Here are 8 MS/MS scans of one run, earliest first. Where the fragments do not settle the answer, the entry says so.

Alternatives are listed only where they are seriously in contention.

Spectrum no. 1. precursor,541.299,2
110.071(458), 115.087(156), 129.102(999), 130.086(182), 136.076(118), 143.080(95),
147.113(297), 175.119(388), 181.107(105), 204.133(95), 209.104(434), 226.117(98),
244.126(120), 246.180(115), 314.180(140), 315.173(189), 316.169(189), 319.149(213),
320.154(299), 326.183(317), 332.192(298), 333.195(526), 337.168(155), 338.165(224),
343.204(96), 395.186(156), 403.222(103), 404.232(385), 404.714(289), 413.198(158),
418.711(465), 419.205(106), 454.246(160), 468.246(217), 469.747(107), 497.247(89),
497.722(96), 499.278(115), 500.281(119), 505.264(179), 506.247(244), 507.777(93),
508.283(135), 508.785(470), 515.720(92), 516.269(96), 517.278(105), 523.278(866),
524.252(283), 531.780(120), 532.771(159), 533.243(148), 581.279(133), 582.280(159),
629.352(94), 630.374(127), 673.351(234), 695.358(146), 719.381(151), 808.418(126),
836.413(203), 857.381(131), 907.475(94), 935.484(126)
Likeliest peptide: HLREHYVK
Assignment confidence: 90%
Chemical formula: C49H76N16O12; Explained intensity: 26%; Species: Akkermansia muciniphila
Fragment matches: 110.071 -> imm. H | 129.102 -> y1-H2O | 130.086 -> y1-NH3 | 136.076 -> imm. Y | 147.113 -> y1 | 246.180 -> y2 | 418.711 -> b6++ | 468.246 -> b7++ | 673.351 -> b5 | 808.418 -> a6 | 836.413 -> b6 | 935.484 -> b7

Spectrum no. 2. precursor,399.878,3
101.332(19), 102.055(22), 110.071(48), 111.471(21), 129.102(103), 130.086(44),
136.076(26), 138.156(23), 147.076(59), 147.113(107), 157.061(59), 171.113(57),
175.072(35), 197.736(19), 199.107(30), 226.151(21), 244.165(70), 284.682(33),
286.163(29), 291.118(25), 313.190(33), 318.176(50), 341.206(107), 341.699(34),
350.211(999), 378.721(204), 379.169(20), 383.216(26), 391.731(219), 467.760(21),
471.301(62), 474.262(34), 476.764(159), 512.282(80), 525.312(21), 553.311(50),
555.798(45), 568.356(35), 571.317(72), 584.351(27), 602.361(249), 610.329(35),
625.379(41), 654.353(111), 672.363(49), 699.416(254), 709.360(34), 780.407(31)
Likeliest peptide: GNHYTGPARPK
Assignment confidence: 90%
Chemical formula: C52H80N18O15; Explained intensity: 16%; Species: Akkermansia muciniphila
Fragment matches: 110.071 -> imm. H | 129.102 -> y1-H2O | 130.086 -> y1-NH3 | 136.076 -> imm. Y | 147.113 -> y1 | 244.165 -> y2 | 284.682 -> y5++ | 291.118 -> b3-H2O | 313.190 -> y6++ | 471.301 -> y4 | 568.356 -> y5 | 625.379 -> y6
Another precursor seems to contribute: TPGRLEK (2+), giving 199.107 -> b2 | 525.312 -> b5 | 602.361 -> y5 | 654.353 -> b6 | 699.416 -> y6

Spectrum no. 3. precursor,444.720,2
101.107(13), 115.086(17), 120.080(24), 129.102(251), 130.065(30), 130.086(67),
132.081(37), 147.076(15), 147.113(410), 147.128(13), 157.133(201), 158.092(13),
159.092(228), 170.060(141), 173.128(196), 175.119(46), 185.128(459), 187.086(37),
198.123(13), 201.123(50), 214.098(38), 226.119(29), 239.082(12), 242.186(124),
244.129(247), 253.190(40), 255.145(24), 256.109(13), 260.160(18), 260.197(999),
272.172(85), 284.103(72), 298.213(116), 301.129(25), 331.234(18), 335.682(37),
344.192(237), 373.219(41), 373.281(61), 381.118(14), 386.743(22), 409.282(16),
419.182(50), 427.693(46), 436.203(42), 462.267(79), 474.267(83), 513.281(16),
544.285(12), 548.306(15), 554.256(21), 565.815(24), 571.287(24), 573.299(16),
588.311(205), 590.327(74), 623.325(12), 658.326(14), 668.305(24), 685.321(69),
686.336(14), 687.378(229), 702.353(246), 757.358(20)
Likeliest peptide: WNNTTPR
Assignment confidence: 99%
Chemical formula: C38H57N13O12; Explained intensity: 20%; Species: Akkermansia muciniphila
Fragment matches: 158.092 -> y1-NH3 | 159.092 -> imm. W | 175.119 -> y1 | 255.145 -> y2-NH3 | 272.172 -> y2 | 284.103 -> b2-NH3 | 301.129 -> b2 | 373.219 -> y3 | 436.203 -> precursor-NH3++ | 474.267 -> y4 | 571.287 -> y5-NH3 | 588.311 -> y5 | 685.321 -> y6-NH3 | 702.353 -> y6

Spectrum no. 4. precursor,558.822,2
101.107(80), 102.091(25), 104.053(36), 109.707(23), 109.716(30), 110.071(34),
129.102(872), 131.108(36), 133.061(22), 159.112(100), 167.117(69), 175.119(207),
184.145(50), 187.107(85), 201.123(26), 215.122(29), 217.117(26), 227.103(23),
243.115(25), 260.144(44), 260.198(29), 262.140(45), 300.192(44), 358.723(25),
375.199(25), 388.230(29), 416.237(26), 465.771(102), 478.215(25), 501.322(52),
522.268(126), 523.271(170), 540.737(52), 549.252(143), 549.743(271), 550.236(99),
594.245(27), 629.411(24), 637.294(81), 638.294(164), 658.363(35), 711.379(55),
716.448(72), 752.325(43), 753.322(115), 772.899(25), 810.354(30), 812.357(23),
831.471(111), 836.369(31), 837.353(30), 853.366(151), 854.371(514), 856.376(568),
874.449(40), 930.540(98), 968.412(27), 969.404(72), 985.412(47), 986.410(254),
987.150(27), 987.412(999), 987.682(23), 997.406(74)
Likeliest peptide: SVVDSKLVNR
Assignment confidence: 90%
Chemical formula: C47H85N15O16; Explained intensity: 15%; Species: Akkermansia muciniphila
Fragment matches: 101.107 -> imm. K | 159.112 -> a2 | 175.119 -> y1 | 187.107 -> b2 | 358.723 -> y6++ | 388.230 -> y3 | 416.237 -> y7++ | 465.771 -> y8++ | 501.322 -> y4 | 629.411 -> y5 | 716.448 -> y6 | 831.471 -> y7 | 930.540 -> y8

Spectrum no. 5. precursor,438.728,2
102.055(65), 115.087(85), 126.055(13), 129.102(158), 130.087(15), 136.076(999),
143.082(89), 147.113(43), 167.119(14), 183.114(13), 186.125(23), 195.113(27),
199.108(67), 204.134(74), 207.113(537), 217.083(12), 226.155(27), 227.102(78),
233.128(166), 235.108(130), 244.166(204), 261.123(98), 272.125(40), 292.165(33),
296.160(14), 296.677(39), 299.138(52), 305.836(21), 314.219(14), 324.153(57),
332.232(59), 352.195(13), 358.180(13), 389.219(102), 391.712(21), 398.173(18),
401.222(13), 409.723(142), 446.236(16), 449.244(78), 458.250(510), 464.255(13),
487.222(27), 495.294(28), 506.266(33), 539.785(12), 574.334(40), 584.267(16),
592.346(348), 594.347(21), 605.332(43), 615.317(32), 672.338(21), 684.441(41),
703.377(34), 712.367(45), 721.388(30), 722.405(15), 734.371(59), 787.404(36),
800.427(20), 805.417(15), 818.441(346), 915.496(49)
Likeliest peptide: AAEVFDPK
Assignment confidence: 90%
Chemical formula: C40H61N9O13; Explained intensity: 17%; Species: Akkermansia muciniphila
Fragment matches: 102.055 -> imm. E | 115.087 -> a2 | 129.102 -> y1-H2O | 130.087 -> y1-NH3 | 143.082 -> b2 | 147.113 -> y1 | 226.155 -> y2-H2O | 244.166 -> y2 | 272.125 -> b3 | 506.266 -> y4 | 605.332 -> y5 | 734.371 -> y6 | 787.404 -> y7-H2O | 805.417 -> y7
Another precursor seems to contribute: AYYPPEPYKGK (3+), giving 204.134 -> y2 | 235.108 -> b2 | 332.232 -> y3 | 398.173 -> b3 | 495.294 -> y4 | 592.346 -> y5 | 721.388 -> y6 | 818.441 -> y7 | 915.496 -> y8

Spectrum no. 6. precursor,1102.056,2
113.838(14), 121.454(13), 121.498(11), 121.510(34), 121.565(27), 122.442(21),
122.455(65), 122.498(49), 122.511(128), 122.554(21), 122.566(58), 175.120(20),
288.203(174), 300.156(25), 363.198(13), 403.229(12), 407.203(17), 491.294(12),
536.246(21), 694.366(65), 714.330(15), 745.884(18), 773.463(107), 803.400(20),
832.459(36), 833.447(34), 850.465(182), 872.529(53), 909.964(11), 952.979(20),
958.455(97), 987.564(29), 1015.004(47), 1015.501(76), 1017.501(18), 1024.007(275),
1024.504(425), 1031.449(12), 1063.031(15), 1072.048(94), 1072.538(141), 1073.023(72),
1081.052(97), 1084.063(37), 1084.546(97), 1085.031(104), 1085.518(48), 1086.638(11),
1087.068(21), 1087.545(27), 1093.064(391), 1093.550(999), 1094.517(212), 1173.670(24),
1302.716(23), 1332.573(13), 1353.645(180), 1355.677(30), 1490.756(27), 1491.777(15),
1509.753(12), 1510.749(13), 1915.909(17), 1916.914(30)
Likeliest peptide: SYREQISFVQDRPGHDLR
Assignment confidence: 90%
Chemical formula: C95H147N31O30; Explained intensity: 48%; Species: Akkermansia muciniphila
Fragment matches: 175.120 -> y1 | 288.203 -> y2 | 403.229 -> y3 | 407.203 -> b3 | 536.246 -> b4 | 694.366 -> y6 | 832.459 -> y7-H2O | 833.447 -> y7-NH3 | 850.465 -> y7 | 958.455 -> b16++ | 1015.004 -> b17++ | 1015.501 -> b17++ iso1 | 1093.064 -> precursor-H2O++ | 1093.550 -> y9 | 1353.645 -> b11 | 1509.753 -> b12 | 1510.749 -> b12 iso1 | 1915.909 -> b16 | 1916.914 -> b16 iso1

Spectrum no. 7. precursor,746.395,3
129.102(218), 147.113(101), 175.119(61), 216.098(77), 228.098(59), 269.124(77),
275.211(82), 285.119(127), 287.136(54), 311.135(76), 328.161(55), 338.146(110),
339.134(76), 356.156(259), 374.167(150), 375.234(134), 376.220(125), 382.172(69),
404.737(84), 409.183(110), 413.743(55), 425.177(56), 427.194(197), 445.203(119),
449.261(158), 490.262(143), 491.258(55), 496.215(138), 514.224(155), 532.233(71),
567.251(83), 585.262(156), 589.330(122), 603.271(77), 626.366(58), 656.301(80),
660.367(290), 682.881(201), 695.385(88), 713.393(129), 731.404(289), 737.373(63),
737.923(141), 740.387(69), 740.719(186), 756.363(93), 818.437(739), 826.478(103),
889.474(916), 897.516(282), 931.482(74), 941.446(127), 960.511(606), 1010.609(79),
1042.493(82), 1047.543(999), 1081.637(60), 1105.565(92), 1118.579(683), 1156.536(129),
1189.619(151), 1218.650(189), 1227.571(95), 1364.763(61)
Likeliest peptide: ARGEVISIALANTGQHQDTGAK
Assignment confidence: 99%
Chemical formula: C93H157N31O33; Explained intensity: 23%; Species: Akkermansia muciniphila
Fragment matches: 129.102 -> y1-H2O | 147.113 -> y1 | 269.124 -> ANT-H2O internal | 287.136 -> ANT internal | 376.220 -> y4 | 404.737 -> b8-H2O++ | 413.743 -> b8++ | 449.261 -> b9++ | 626.366 -> b6 | 695.385 -> b7-H2O | 713.393 -> b7 | 740.387 -> precursor-H2O+++ | 740.719 -> precursor-NH3+++ | 756.363 -> y7 | 826.478 -> b8 | 897.516 -> b9 | 931.482 -> b18++ | 941.446 -> y9 | 1010.609 -> b10 | 1042.493 -> y10 | 1081.637 -> b11 | 1156.536 -> y11 | 1227.571 -> y12
Another precursor seems to contribute: GASSAASAASAAVDTVR (2+), giving 175.119 -> y1 | 216.098 -> b3 | 374.167 -> b5 | 375.234 -> y3 | 445.203 -> b6 | 490.262 -> y4 | 532.233 -> b7 | 589.330 -> y5 | 603.271 -> b8 | 660.367 -> y6 | 731.404 -> y7 | 818.437 -> y8 | 889.474 -> y9 | 960.511 -> y10 | 1047.543 -> y11 | 1118.579 -> y12 | 1189.619 -> y13

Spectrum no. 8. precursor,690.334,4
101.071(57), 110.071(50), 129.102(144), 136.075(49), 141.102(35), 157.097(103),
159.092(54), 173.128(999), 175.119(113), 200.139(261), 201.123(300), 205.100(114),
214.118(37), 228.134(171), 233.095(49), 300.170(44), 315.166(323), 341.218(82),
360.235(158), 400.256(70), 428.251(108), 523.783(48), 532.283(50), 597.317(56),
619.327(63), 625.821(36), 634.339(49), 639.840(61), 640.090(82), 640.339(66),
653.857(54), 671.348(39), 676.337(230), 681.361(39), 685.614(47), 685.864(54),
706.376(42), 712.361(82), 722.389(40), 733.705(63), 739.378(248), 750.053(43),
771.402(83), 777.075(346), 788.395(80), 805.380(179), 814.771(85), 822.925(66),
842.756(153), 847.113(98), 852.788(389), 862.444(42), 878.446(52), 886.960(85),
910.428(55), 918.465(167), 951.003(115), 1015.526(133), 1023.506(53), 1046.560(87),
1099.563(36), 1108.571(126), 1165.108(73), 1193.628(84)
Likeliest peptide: TMYDISNNNRLMSASGVDGIKAGTSR
Assignment confidence: 60%
Fragment matches: 136.075 -> imm. Y | 175.119 -> y1 | 205.100 -> a2 | 233.095 -> b2 | 712.361 -> y21+++ | 750.053 -> y22+++ | 788.395 -> y23+++ | 842.756 -> y24+++
Another precursor seems to contribute: TVNILWEKQSNHLFKLEGSGDGKR (4+), giving 201.123 -> b2 | 315.166 -> b3 | 360.235 -> y3 | 428.251 -> b4 | 532.283 -> y5 | 676.337 -> y7 | 805.380 -> y8 | 918.465 -> y9 | 1046.560 -> y10 | 1193.628 -> y11

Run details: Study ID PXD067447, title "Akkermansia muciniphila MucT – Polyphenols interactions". In terms of species, the sample is from Akkermansia muciniphila ATCC BAA-835. Proteolysis was carried out with trypsin. Data were collected with HCD fragmentation on Orbitrap Exploris 480.